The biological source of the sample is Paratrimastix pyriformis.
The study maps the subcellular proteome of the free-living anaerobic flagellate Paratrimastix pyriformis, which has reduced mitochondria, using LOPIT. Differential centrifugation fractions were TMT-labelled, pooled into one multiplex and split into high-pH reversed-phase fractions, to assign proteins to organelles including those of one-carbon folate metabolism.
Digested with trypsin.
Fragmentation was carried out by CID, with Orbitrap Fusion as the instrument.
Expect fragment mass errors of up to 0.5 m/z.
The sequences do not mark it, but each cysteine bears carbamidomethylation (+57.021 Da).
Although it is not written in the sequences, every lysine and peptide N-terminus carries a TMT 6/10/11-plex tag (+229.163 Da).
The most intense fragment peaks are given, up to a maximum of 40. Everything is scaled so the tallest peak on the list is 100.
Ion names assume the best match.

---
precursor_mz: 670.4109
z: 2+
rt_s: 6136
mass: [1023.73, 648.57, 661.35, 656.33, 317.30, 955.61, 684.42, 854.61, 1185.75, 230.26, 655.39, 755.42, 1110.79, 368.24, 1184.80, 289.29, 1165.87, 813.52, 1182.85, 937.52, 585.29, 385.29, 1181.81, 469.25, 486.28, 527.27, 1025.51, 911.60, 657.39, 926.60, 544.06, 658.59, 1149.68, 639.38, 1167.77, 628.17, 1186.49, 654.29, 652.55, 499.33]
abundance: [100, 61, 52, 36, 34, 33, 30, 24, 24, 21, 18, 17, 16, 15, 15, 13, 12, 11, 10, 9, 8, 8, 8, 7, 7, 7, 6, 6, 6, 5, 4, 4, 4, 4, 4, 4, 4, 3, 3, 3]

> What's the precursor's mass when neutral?
Taking the proton mass 1.00728 off the m/z and then multiplying by 2 gives 1338.807 Da.

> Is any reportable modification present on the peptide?
No, none.

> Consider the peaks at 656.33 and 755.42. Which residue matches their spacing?
Taking the difference yields 99.09, in agreement with valine (V), residue mass 99.07.

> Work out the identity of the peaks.
385.29 (y(3)), 486.28 (y(4)), 585.29 (y(5)), 684.42 (y(6)), 813.52 (y(7)), 926.60 (y(8)), 1023.73 (y(9)), 317.30 (b(1)), 527.27 (b(3)), 656.33 (b(4)), 755.42 (b(5)), 854.61 (b(6)), 955.61 (b(7)), 1165.87 (b(9)), 368.24 (y(3)-NH3), 469.25 (y(4)-NH3), 639.38 (b(4)-NH3), 937.52 (b(7)-H2O), 289.29 (a(1)), 499.33 (a(3)), 661.35 (prec-H2O++), 657.39 (b(4) iso1)

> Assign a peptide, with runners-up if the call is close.
SPIEVVTPLR 99%

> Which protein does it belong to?
Large subunit ribosomal protein L21e (PAPYR_6954, A0ABQ8ULE5), residues 89 to 98.

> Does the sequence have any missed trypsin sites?
None present.

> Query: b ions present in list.
b1, b3, b4, b5, b6, b7 and b9.